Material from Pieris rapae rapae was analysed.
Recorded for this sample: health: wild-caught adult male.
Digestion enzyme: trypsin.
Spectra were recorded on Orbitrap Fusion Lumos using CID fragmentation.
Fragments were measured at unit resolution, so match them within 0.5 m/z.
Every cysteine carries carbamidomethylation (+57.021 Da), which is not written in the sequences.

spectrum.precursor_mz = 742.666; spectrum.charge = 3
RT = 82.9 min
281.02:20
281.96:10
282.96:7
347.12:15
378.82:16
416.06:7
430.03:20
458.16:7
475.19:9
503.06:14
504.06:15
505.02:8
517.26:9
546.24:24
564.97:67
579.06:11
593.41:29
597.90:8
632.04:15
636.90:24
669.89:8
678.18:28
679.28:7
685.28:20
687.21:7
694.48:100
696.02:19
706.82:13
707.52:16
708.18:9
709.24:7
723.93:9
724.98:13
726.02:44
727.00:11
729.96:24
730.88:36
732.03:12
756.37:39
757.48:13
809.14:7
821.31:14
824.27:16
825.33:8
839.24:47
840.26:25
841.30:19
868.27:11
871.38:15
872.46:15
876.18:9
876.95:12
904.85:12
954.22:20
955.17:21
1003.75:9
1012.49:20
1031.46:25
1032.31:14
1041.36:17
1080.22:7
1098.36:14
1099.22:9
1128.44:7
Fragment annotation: 347.12 y3 +SIK, 475.19 y4 +Q, 546.24 y5 +A, 756.37 y7 +PI, 378.82 y7++, 871.38 y8 +D, 1031.46 y9 +C, 1128.44 y10 +P, 564.97 y10++, 593.41 y11++ +G, 636.90 y12++ +S, 694.48 y13++ +D, 824.27 y15++ +FL, 904.85 y16++ +C, 1012.49 y18++ +TD, 579.06 b5, 839.24 b7 +FL, 954.22 b8 +D, 1041.36 b9 +S, 1098.36 b10 +G, 678.18 b12++ +PC, 876.18 b16++, 458.16 y4-NH3, 708.18 b6-H2O, 757.48 y7 M+1, 840.26 b7 M+1, 1032.31 y9 M+1, 1099.22 b10 M+1
ID: AMTDCFLDSGPCDPIAQSIK [0.99]
Mods: only the fixed ones; Share of listed intensity explained: 56%; Cleavages seen: 13 of 19; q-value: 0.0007; Source protein: Chemosensory protein 19 (A0A5B8GTG9); Residues: 42-61; Precursor neutral mass: 2224.976 Da